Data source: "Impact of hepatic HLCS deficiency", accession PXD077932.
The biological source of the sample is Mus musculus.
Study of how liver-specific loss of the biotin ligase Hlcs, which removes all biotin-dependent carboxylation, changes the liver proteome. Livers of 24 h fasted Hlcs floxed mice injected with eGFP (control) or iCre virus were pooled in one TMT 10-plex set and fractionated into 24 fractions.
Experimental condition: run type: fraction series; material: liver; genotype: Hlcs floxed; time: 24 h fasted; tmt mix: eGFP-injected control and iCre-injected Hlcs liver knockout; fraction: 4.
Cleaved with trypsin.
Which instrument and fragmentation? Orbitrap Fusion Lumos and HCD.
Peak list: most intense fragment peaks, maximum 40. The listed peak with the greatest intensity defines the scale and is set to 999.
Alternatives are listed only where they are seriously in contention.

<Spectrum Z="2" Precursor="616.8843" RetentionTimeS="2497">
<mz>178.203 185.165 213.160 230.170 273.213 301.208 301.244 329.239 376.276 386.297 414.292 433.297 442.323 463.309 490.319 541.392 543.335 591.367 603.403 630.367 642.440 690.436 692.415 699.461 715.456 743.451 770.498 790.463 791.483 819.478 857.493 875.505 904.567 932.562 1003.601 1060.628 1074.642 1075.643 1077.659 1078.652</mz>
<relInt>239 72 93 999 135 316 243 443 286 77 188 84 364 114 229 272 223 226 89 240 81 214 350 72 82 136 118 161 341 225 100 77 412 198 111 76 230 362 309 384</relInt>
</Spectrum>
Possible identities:
1. [TMT6plex]-AIESINK[TMT6plex]	90%
2. [TMT6plex]-ALESLNK[TMT6plex]	10%
These differ only by I and L, which have the same mass.
Mass error: -0.1 ppm | Cleavages seen: 6 of 6 | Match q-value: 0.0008 | Observed mass: 1231.754 Da | Stretches of unproven order: none
Peak annotations, assuming the first: whole tag at 230.170 | a1 at 273.213 | b1 at 301.208 | y1 at 376.276 | a2 at 386.297 | b2 at 414.292 | y2 at 490.319 | b3 at 543.335 | y3 at 603.403 | b4 at 630.367 | y4 at 690.436 | a5 at 715.456 | b5 at 743.451 | y5 at 819.478 | b6 at 857.493 | y6 at 932.562
Probable second peptide in the scan: [TMT6plex]-VIVTGASK[TMT6plex]/2 at m/z 616.90, with b2 at 442.323 | y2 at 463.309 | b3 at 541.392 | y4 at 591.367 | b4 at 642.440 | y5 at 692.415 | b5 at 699.461 | b6 at 770.498 | y6 at 791.483 | y7 at 904.567